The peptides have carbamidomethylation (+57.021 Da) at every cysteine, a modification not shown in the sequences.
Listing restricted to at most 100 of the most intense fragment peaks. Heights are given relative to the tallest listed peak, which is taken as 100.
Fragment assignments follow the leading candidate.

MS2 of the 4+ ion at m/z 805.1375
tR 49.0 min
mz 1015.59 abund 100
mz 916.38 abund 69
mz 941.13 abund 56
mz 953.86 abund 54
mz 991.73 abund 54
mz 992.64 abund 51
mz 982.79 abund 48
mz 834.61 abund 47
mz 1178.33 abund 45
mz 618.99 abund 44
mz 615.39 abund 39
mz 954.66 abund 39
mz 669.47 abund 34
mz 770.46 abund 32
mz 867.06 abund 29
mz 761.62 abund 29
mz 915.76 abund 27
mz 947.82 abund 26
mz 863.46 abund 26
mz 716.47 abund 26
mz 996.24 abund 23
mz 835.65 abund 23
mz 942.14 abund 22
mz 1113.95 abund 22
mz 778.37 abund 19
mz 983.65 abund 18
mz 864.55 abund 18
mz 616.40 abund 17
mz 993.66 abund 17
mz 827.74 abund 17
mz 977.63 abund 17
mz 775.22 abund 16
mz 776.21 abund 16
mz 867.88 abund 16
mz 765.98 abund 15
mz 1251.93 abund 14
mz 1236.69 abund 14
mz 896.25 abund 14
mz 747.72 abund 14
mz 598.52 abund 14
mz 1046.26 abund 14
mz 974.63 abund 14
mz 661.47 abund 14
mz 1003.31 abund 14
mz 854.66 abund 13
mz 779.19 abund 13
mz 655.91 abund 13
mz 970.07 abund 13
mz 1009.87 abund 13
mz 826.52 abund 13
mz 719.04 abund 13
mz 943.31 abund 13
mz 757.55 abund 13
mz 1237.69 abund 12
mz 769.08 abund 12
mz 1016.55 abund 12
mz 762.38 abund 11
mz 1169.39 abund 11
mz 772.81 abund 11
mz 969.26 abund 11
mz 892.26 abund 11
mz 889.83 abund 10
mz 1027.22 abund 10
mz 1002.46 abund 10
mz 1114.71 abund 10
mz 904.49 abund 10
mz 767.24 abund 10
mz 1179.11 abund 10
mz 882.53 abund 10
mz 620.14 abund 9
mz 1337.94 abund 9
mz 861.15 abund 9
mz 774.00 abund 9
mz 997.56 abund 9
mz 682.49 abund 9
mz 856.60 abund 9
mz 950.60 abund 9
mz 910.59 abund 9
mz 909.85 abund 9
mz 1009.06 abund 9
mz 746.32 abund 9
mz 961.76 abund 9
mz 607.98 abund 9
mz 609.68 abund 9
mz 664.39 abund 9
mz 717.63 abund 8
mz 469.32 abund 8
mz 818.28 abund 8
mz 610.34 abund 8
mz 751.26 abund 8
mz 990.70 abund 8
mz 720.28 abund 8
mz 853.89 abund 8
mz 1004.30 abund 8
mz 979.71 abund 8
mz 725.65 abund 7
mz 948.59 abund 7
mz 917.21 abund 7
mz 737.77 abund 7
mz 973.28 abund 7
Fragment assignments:
  776.21 b7-H2O
  947.82 y19^2+
  982.79 y20^2+
  996.24 b20^2+
  1169.39 y24^2+
Proposed peptides:
#1 MEEMSGESVVSSAVPAAATRTTSFKGTSPSSK (45%)
#2 other (55%)
Precursor neutral mass: 3216.521 Da

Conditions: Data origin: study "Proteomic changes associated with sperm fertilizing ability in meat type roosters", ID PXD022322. The sample material stems from Gallus gallus. Experimental condition: material: spermatozoa. The proteins were cleaved with trypsin. Source instrument: LTQ Orbitrap Velos. Fragment tolerance: 0.5 m/z.